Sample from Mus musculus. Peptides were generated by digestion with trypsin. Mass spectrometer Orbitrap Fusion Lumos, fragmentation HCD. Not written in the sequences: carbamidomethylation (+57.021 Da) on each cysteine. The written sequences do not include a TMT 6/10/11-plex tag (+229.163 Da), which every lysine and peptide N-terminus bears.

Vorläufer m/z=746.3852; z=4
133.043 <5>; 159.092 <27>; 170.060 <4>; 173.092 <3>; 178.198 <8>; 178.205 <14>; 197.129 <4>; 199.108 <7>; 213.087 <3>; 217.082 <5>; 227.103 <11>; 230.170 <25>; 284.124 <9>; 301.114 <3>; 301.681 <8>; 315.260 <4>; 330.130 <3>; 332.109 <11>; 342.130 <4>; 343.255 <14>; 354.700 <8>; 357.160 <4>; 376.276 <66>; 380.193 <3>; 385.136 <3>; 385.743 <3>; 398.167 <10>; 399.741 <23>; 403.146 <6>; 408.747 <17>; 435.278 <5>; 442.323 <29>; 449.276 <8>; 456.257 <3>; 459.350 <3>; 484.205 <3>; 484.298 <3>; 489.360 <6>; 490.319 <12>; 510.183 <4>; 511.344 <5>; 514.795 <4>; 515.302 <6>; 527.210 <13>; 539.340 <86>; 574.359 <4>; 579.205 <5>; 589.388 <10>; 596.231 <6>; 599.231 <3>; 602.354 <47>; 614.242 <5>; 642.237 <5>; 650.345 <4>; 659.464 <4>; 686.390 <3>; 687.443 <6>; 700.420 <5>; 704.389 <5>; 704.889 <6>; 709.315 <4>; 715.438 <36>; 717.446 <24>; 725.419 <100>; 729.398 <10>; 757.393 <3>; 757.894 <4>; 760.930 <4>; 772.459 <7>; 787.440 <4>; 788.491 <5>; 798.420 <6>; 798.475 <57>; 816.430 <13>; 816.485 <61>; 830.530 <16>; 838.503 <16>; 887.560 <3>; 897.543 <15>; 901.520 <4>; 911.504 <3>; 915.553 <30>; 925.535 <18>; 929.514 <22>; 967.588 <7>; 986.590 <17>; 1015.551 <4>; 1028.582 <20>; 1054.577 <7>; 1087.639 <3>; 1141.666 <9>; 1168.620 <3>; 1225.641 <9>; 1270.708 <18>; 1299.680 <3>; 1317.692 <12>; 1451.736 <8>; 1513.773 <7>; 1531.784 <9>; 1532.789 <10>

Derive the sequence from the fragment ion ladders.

For precursor m/z 746.3852 and charge 4+: neutral mass 2981.512 Da.

y-ion series, C-terminus onward, starting at 19.018 (water plus a proton):
y1 376.276: +357.258 = K(+229.16)
y2 539.340: +163.064 = Y
y3 725.419: +186.079 = W
y4 838.503: +113.084 = L/I
y5 925.535: +87.032 = S
y6 1054.577: +129.042 = E
y7 1168.620: +114.043 = N
y8 1225.641: +57.021 = G
y10 1451.736: +226.095 = a gap consistent with E + P
Remainder from the last y ion to MH+: 1530.78 = a gap, not read here

b ladder as read from the N-terminus, with a proton (1.007) as the base:
b1 343.255: +342.248 = L/I with the terminal +229.16
b2 442.323: +99.068 = V
b3 602.354: +160.031 = C(+57.02)
b4 715.438: +113.084 = L/I
b5 816.485: +101.047 = T
b6 915.553: +99.068 = V
b7 986.590: +71.037 = A
b8 1087.639: +101.049 = T
b10 1317.692: +230.053 = perhaps D + D
b12 1531.784: +214.092 = a gap consistent with D + V

Together the steps give LVCLTVAT[230.053 Da][214.092 Da][226.095 Da]GNESLWYK, with each open stretch written as its mass. L stands for leucine or isoleucine, which have the same mass.

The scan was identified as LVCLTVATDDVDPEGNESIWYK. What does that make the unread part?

The gap of 230.053 is DD, calculated 230.054.
The gap of 214.092 is VD, calculated 214.095.
The gap of 226.095 is PE, calculated 226.095.
Whole peptide: calculated 2981.510 Da, measured 2981.512.

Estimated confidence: near certain
Assigned peaks: [(133.043, "imm. C(cam)"), (159.092, "imm. W"), (173.092, "int AT"), (199.108, "int PE-CO"), (213.087, "int DP"), (217.082, "int TD"), (227.103, "int PE"), (230.170, "cleaved tag"), (284.124, "int PEG"), (301.114, "int EGN"), (315.260, "a1"), (330.130, "int DDV"), (332.109, "int TDD"), (342.130, "int DPE"), (343.255, "b1"), (354.700, "y3-NH3(2+)"), (376.276, "y1"), (398.167, "int PEGN"), (403.146, "int ATDD"), (442.323, "b2"), (527.210, "int PEGNE"), (539.340, "y2"), (574.359, "a3"), (602.354, "b3"), (614.242, "int PEGNES"), (687.443, "a4"), (715.438, "b4"), (725.419, "y3"), (788.491, "a5"), (798.475, "b5-H2O"), (816.485, "b5"), (838.503, "y4"), (887.560, "a6"), (897.543, "b6-H2O"), (915.553, "b6"), (925.535, "y5"), (986.590, "b7"), (1054.577, "y6"), (1087.639, "b8"), (1168.620, "y7"), (1225.641, "y8"), (1299.680, "b10-H2O"), (1317.692, "b10"), (1451.736, "y10"), (1513.773, "b12-H2O"), (1531.784, "b12"), (1532.789, "b12 M+1")]
Looks chimeric with: GLDVDSLVIEHIQVNK, charge 3, m/z 746.43; its peaks: y2 490.319, b3 515.302, y3 589.388, y4 717.446, b5 729.398, b6 816.430, y5 830.530, b7 929.514, y6 967.588, b8 1028.582, b9 1141.666, b10 1270.708